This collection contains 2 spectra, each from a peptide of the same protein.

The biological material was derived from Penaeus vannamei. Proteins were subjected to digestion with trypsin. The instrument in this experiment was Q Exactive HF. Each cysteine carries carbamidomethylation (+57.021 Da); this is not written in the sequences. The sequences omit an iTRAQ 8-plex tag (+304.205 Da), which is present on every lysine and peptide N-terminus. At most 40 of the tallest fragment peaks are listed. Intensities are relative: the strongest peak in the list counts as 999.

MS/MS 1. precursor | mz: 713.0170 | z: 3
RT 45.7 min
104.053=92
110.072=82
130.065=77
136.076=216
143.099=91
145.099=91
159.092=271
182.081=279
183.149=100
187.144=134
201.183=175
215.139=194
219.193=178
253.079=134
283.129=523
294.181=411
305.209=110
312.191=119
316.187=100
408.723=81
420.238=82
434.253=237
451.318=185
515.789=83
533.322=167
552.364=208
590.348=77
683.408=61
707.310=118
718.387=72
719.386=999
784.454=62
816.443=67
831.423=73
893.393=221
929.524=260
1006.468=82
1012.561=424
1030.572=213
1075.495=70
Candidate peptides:
1. N[Deamidated]DDGWISMETMTK 99%
Fragment matches: W immonium 159.09; b5 893.39; y2 552.36; y1 451.32; b4 707.31; intact tag 305.21; M immonium 104.05; b6 1006.47; b1 420.24; b7-H2O 1075.50; y4 784.45; y3 683.41

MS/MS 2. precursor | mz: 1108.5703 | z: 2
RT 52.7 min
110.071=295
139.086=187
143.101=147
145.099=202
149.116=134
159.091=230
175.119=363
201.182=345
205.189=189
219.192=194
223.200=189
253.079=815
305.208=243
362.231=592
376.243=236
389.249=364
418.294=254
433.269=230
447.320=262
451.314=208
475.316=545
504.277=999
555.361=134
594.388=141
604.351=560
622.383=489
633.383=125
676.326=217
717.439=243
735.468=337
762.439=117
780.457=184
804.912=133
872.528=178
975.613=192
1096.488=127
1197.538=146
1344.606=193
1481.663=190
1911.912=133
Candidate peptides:
1. GIFLHFTGFSEGN[Deamidated]DITR 99%
Fragment matches: y4 504.28; b1 362.23; b2 475.32; b3 622.38; y3 389.25; y1 175.12; b4 735.47; H immonium 110.07; a2 447.32; y6 676.33; y12 1344.61; y13 1481.66; b5 872.53; y11 1197.54; a3 594.39; y10 1096.49

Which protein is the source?
Putative la protein-like (C7M84_008248, A0A3R7R0A4).

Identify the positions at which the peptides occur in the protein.
NDDGWISMETMTK (50-62), GIFLHFTGFSEGNDITR (242-258).

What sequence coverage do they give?
That is 30 of 335 residues, so 9%.